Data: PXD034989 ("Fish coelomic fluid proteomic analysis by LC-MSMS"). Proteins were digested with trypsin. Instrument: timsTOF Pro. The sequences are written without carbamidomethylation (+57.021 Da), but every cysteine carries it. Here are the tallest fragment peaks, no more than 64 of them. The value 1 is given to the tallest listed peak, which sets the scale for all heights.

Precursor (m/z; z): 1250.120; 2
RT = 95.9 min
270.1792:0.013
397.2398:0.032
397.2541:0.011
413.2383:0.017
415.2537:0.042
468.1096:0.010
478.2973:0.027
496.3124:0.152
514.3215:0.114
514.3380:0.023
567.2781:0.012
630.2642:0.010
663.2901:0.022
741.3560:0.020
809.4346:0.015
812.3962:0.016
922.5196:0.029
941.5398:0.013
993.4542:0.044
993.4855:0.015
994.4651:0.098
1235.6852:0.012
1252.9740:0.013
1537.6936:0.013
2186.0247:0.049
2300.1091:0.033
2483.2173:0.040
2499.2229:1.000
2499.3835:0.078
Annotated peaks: 397.2398 = b4-H2O, 415.2537 = b4, 496.3124 = b5-H2O, 514.3215 = b5, 741.3560 = y6, 809.4346 = b8-H2O, 812.3962 = y7, 922.5196 = b9-H2O, 993.4542 = y17^2+, 2186.0247 = y19, 2499.2229 = parent
Sequence: VTLTVPDTITTWETEAFCLSSK
Confidence: 0.60
Alternative assignments: something unlisted (0.40)